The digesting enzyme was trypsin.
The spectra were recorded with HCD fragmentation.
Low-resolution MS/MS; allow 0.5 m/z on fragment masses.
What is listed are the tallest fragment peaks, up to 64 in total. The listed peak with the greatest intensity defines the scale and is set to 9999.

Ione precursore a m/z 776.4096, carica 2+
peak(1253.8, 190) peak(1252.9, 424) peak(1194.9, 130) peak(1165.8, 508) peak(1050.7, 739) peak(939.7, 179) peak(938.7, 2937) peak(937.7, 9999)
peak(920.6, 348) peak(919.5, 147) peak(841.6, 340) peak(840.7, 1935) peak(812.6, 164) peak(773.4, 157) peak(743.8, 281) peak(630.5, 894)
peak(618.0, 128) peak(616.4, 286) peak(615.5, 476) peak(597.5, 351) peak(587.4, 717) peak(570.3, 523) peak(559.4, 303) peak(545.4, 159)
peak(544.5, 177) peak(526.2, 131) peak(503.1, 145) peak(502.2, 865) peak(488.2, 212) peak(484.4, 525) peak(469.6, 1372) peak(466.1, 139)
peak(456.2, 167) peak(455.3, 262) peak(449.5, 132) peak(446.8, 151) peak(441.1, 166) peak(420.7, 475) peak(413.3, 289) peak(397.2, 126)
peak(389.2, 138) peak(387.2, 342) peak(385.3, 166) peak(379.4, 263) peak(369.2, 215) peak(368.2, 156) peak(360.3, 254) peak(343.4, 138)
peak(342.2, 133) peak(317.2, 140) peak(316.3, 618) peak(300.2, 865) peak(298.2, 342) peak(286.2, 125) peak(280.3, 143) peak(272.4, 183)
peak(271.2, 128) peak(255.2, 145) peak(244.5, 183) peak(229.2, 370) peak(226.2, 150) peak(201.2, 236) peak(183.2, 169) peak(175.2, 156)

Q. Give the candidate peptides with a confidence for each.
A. ADLSDLPPIAAQGQR (very high, 99%)

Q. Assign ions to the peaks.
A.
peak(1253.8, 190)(y12 isotope) peak(1252.9, 424)(y12) peak(1194.9, 130)(n/a) peak(1165.8, 508)(y11) peak(1050.7, 739)(y10) peak(939.7, 179)(n/a) peak(938.7, 2937)(y9 isotope) peak(937.7, 9999)(y9)
peak(920.6, 348)(y9-NH3) peak(919.5, 147)(n/a) peak(841.6, 340)(y8 isotope) peak(840.7, 1935)(y8) peak(812.6, 164)(n/a) peak(773.4, 157)(n/a) peak(743.8, 281)(n/a) peak(630.5, 894)(y6)
peak(618.0, 128)(n/a) peak(616.4, 286)(n/a) peak(615.5, 476)(b6) peak(597.5, 351)(b6-H2O) peak(587.4, 717)(a6) peak(570.3, 523)(n/a) peak(559.4, 303)(y5) peak(545.4, 159)(n/a)
peak(544.5, 177)(n/a) peak(526.2, 131)(n/a) peak(503.1, 145)(b5 isotope) peak(502.2, 865)(b5) peak(488.2, 212)(y4) peak(484.4, 525)(b5-H2O) peak(469.6, 1372)(y9^2) peak(466.1, 139)(n/a)
peak(456.2, 167)(n/a) peak(455.3, 262)(n/a) peak(449.5, 132)(n/a) peak(446.8, 151)(n/a) peak(441.1, 166)(n/a) peak(420.7, 475)(n/a) peak(413.3, 289)(n/a) peak(397.2, 126)(n/a)
peak(389.2, 138)(n/a) peak(387.2, 342)(b4) peak(385.3, 166)(n/a) peak(379.4, 263)(n/a) peak(369.2, 215)(b4-H2O) peak(368.2, 156)(n/a) peak(360.3, 254)(y3) peak(343.4, 138)(n/a)
peak(342.2, 133)(n/a) peak(317.2, 140)(n/a) peak(316.3, 618)(n/a) peak(300.2, 865)(b3) peak(298.2, 342)(n/a) peak(286.2, 125)(n/a) peak(280.3, 143)(n/a) peak(272.4, 183)(n/a)
peak(271.2, 128)(n/a) peak(255.2, 145)(n/a) peak(244.5, 183)(n/a) peak(229.2, 370)(n/a) peak(226.2, 150)(n/a) peak(201.2, 236)(n/a) peak(183.2, 169)(n/a) peak(175.2, 156)(n/a)